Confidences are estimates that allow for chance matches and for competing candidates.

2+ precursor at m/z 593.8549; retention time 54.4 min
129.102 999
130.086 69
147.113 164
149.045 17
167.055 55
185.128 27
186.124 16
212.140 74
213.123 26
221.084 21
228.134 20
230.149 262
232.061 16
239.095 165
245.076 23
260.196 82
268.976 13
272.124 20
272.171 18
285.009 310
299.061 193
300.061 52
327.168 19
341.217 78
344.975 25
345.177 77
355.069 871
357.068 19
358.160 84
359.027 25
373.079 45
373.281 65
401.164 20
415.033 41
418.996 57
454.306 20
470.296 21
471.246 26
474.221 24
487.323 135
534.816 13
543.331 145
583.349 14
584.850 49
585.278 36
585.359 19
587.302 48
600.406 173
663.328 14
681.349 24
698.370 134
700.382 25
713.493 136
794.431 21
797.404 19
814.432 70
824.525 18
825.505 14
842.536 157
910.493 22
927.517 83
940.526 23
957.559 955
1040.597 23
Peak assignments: 147.113: y1+ +K, 260.196: y2+ +L, 373.281: y3+ +L, 487.323: y4+ +N, 600.406: y5+ +L, 713.493: y6+ +L, 842.536: y7+ +E, 957.559: y8+ +D, 543.331: y9++ +K, 230.149: b2+ +TK, 345.177: b3+ +D, 474.221: b4+ +E, 587.302: b5+ +L, 700.382: b6+ +L, 814.432: b7+ +N, 927.517: b8+ +L, 1040.597: b9+ +L, 129.102: y1-H2O+, 130.086: y1-NH3+, 470.296: y4-NH3+, 824.525: y7-H2O+, 825.505: y7-NH3+, 940.526: y8-NH3+, 534.816: y9-NH3++, 212.140: b2-H2O+, 213.123: b2-NH3+, 327.168: b3-H2O+, 797.404: b7-NH3+, 910.493: b8-NH3+, 584.850: precursor-H2O++, 228.134: internal LN, 245.076: internal DE, 341.217: internal LLN, 358.160: internal DEL, 471.246: internal DELL
Peptide call: TKDELLNLLK - almost certain, 99%
Modified residues: none
Formula: C53H95N13O17
Theoretical neutral mass: 1185.6969 Da
Mass error: -1.4 ppm
Share of listed intensity explained: 65%
Cleavages seen: 9 of 9
Neutral mass: 1185.695 Da

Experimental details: The sample material stems from Homo sapiens. Fragmentation technique: HCD.